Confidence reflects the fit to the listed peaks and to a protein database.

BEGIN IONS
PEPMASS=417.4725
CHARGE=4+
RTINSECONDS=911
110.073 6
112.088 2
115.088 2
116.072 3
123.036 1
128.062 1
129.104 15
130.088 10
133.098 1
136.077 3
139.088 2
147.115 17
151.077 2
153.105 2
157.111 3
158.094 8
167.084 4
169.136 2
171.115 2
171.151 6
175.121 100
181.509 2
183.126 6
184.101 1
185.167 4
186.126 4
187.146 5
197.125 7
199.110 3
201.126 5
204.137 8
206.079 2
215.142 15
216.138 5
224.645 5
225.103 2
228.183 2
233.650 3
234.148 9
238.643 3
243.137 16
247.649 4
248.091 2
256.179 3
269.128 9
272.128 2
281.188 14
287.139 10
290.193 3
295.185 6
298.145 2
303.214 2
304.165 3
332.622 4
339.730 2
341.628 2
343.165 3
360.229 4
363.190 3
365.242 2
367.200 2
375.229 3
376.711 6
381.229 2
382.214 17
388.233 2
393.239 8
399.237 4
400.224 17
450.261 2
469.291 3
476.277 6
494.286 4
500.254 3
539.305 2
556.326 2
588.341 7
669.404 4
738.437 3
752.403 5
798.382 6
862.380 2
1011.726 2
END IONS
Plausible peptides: no reliable match
Neutral mass: 1665.861 Da

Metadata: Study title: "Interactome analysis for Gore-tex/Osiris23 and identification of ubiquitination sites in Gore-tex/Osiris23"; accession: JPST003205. Taxonomy: Drosophila melanogaster. Recorded for this sample: strain: Schneider 2 (S2) cells; material: cultured cells; medium: Sf-900II serum-free medium. The enzyme used for digestion was trypsin.